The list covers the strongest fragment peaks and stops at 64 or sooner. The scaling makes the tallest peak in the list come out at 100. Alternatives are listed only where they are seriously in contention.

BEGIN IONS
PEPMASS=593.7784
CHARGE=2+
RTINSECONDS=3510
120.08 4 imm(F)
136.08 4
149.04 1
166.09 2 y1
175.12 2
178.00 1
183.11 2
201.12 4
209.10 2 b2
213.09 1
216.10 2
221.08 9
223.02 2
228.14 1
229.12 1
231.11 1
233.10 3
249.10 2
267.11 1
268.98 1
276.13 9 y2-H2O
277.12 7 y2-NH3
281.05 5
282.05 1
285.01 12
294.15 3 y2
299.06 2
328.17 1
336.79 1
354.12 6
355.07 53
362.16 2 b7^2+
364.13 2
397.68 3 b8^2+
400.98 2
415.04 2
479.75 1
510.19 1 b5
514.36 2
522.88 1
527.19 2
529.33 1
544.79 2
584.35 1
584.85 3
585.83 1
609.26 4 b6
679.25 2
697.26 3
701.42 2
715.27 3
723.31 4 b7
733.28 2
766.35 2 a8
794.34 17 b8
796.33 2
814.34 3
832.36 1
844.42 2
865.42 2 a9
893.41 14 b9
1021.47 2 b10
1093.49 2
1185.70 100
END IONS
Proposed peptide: AHDGEVNAVQF (99%)
Theoretical neutral mass: 1185.5415 Da
Error: +0.7 ppm
Explained intensity: 23%
Bonds covered: 7 of 10
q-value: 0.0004
Protein: Autophagy-related protein 16-1 (ATG16L1, Q676U5)
Residues: 320-330
Species: Homo sapiens
Order not shown by the fragments: A1-H2, D3-E5

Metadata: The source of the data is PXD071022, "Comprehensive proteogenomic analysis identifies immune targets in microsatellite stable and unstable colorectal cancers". Source species: Homo sapiens. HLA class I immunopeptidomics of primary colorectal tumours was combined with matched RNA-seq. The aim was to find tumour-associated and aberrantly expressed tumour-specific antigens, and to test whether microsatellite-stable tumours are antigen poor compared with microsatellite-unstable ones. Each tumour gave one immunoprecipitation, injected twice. Sample details: material: primary tumor tissue (colon); clinical group: colorectal adenocarcinoma; extract: HLA class I peptides (W6/32 immunoprecipitation). Which protease was used? None; the peptides were measured undigested. Data were collected on Orbitrap Ascend.